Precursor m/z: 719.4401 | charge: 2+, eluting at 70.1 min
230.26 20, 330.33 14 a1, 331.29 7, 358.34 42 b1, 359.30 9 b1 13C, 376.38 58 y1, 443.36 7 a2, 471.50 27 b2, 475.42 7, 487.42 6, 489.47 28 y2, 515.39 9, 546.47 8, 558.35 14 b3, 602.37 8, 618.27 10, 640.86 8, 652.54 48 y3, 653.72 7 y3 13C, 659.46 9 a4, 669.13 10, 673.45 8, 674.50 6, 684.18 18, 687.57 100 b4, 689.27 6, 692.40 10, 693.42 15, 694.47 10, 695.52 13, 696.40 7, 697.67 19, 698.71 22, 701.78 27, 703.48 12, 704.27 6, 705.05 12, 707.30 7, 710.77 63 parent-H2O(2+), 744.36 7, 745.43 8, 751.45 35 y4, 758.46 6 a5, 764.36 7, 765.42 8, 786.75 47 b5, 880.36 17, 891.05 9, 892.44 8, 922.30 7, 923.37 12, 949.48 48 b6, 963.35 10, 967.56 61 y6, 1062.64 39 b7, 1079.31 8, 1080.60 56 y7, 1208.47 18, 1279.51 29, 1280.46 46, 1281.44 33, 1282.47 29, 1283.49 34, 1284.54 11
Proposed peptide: (+229.16)-QLSEVYIK(+229.16) (prob. 99%)
Molecular formula: C61[13C]8H114N12[15N]2O18
Mass error: +0.8 ppm
Backbone bonds with an ion: 7 of 7
Protein's organism: Homo sapiens
Neutral mass: 1436.866 Da
Order not shown by the fragments: none

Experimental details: The material is from Homo sapiens. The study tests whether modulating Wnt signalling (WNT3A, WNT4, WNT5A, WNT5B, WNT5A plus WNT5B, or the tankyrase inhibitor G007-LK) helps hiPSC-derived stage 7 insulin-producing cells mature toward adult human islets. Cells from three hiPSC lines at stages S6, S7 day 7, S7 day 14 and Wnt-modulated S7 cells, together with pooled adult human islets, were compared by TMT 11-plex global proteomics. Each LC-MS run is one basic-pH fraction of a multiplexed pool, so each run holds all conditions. Protease used: trypsin. The instrument was Orbitrap Fusion, and the fragmentation method was CID. Fragment m/z values are accurate only to about 0.5.